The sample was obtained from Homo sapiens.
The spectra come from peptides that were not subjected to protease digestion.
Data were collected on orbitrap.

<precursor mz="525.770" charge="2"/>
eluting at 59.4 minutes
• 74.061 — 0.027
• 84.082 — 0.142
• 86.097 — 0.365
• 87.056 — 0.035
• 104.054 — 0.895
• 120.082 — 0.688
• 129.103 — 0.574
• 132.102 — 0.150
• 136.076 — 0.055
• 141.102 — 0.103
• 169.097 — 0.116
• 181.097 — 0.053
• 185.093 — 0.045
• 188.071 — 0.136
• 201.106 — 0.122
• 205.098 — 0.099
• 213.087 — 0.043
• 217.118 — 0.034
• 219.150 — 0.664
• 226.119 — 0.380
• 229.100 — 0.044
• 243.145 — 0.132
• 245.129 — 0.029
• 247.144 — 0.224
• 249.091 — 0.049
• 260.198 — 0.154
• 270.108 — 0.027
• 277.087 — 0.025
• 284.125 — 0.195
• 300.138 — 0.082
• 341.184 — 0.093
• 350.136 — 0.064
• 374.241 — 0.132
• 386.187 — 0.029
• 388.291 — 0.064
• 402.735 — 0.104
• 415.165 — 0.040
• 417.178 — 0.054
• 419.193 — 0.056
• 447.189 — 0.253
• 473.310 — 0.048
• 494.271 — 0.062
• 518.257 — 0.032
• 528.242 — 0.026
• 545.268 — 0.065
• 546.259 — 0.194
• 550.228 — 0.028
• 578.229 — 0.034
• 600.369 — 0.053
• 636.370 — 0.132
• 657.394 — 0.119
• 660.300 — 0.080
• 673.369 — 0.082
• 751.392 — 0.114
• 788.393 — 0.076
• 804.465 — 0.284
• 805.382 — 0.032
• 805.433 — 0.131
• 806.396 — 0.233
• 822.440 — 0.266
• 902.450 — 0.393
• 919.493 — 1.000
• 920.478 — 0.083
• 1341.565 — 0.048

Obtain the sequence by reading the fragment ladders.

The neutral mass of the precursor (m/z 525.770, 2+) is 1049.525 Da.

y series | from C-terminus | start H2O + H+ (19.018):
y1 132.102: +113.084 = L/I
y2 260.198: +128.096 = K
y3 374.241: +114.043 = N
y4 473.310: +99.069 = V
y5 636.370: +163.060 = Y
y6 751.392: +115.022 = D
y7 822.440: +71.048 = A
y8 919.493: +97.053 = P
Last y ion to MH+: 131.04 = M

Here is the b series, read from the N-terminus and starting from a proton (1.007):
b2 229.100: +228.093 = maybe D + L/I, or E + V, or M + P, or N + N; order not shown
b3 300.138: +71.038 = A
b4 415.165: +115.027 = D
b5 578.229: +163.064 = Y

The match is the peptide MPADYVNKL. Its calculated mass is 1049.522 Da. These steps cannot tell L from I.

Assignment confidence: 0.99
Assignments: 132.102 y1, 260.198 y2, 374.241 y3, 473.310 y4, 636.370 y5, 751.392 y6, 822.440 y7, 919.493 y8, 229.100 b2, 300.138 b3, 415.165 b4, 578.229 b5, 201.106 a2, 284.125 internal-PAD, 350.136 internal-ADY, 447.189 internal-PADY, 546.259 internal-PADYV, 660.300 internal-PADYVN, 84.082 imm K-NH3, 86.097 imm L/I, 87.056 imm N, 104.054 imm M, 136.076 imm Y